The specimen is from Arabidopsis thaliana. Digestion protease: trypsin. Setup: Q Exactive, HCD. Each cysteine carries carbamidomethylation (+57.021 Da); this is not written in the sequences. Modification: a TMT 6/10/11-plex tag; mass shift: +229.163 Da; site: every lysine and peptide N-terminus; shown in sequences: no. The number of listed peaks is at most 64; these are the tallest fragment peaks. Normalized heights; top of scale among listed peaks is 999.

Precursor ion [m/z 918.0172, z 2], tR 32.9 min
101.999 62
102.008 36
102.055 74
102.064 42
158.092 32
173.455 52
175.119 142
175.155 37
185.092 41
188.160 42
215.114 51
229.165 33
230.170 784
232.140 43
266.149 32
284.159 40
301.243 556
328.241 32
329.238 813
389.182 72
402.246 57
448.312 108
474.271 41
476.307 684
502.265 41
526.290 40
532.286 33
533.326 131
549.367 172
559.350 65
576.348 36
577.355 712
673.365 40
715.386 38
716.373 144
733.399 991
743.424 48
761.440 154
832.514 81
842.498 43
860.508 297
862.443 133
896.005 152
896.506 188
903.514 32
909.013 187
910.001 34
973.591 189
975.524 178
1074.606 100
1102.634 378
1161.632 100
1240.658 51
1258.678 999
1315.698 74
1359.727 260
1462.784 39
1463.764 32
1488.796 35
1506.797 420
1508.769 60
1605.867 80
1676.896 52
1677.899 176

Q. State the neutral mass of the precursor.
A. Evaluating 2 × (m/z − 1.00728) gives 1834.020 Da.

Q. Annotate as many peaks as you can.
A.
ion	m/z
y1	175.12
y2	232.14
y4	402.25
y7	733.40
y8	862.44
y9	975.52
y11	1161.63
y12	1258.68
y13	1359.73
y14	1506.80
b1	329.24
b2	476.31
b3	577.36
b5	761.44
b6	860.51
b7	973.59
b8	1102.63
y1-17	158.09
y2-17	215.11
y5-17	532.29
y7-18	715.39
y7-17	716.37
y12-18	1240.66
y14-18	1488.80
b3-18	559.35
b5-18	743.42
b6-18	842.50
a1	301.24
a2	448.31
a6	832.51
precursor-18^2+	909.01
internal PS	185.09
internal PSV-18	266.15
internal PSV	284.16
internal PSFG	389.18
internal PSFGI	502.27
internal PSVIE	526.29
E immonium	102.06
tag ion	230.17

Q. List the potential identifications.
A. VFTPSVIEPSFGIGR
Posterior probability: 99%

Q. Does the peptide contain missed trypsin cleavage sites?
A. No, none.